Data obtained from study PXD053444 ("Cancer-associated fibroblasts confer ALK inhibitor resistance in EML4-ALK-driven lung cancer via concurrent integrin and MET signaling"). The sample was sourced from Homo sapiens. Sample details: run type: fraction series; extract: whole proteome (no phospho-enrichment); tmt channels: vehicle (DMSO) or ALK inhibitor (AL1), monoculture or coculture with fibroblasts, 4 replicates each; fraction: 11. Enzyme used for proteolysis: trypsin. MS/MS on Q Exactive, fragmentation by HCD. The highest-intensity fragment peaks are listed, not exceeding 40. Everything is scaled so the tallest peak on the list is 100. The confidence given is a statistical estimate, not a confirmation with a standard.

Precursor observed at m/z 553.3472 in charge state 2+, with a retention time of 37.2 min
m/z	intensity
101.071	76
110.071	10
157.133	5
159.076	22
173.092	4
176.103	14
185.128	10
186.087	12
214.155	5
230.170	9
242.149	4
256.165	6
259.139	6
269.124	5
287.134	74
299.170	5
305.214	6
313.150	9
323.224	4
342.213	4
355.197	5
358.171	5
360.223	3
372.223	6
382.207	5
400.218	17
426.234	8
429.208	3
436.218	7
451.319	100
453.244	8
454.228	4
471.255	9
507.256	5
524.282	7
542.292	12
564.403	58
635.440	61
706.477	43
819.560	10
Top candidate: TGQLAAIK[TMTpro]
Certainty: secure, 99%
Close rivals: none
PTMs: a TMTpro tag on K8
Formula: C43[13C]7H89N11[15N]2O14
Theoretical neutral mass: 1104.6827 Da
Error: -2.6 ppm
Matched intensity: 86%
Bonds covered: 6 of 7
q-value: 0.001
Residues the ladder does not order: T1-G2
Identified fragments: y1+ at 451.319; y2+ at 564.403; y3+ at 635.440; y4+ at 706.477; y5+ at 819.560; b2+ at 159.076; b3+ at 287.134; b4+ at 400.218; b5+ at 471.255; b6+ at 542.292; b3-H2O+ at 269.124; b4-H2O+ at 382.207; b5-H2O+ at 453.244; b5-NH3+ at 454.228; b6-H2O+ at 524.282; a3+ at 259.139; a4+ at 372.223; internal LA-CO at 157.133; internal LA at 185.128; internal GQ at 186.087; internal QL-CO at 214.155; internal QL at 242.149; internal LAA at 256.165; internal GQL at 299.170; immonium Q at 101.071; whole tag at 305.214